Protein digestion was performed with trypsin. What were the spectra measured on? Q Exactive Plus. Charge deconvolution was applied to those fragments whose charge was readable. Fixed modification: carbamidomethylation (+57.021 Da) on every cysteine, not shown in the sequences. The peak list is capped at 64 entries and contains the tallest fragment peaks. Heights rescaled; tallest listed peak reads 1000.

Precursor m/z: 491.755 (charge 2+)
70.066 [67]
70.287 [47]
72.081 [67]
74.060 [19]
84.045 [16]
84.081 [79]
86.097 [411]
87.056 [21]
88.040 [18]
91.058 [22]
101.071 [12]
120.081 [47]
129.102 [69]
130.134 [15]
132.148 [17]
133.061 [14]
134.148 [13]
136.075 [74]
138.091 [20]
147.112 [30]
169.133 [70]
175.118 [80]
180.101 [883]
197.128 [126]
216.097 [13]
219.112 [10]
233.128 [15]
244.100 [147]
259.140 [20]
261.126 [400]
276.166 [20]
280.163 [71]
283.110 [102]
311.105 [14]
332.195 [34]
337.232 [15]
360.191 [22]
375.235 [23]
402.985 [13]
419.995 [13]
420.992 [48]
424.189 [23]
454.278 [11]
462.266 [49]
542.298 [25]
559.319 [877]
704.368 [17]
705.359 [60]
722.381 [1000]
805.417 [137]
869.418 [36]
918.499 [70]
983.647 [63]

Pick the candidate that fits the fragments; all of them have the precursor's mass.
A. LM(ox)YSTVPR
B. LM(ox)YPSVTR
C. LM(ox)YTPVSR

Answer: B
Looking at matched b and y ions, we get 7 for A, 10 for B and 7 for C.

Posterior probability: 99%
Peaks accounted for: immonium P at 70.066, immonium V at 72.081, immonium T at 74.060, immonium L/I at 86.097, immonium Y at 136.075, y1 at 175.118, b2-CH4SO at 197.128, a2 at 233.128, y2-NH3 at 259.140, b2 at 261.126, y2 at 276.166, y5 2+ at 280.163, internal M(ox)Y-CO at 283.110, internal M(ox)Y at 311.105, b3-CH4SO at 360.191, y3 at 375.235, b3 at 424.189, y4 at 462.266, y5 at 559.319, y6-H2O at 704.368, y6-NH3 at 705.359, y6 at 722.381, y7-CH4SO at 805.417, y7 at 869.418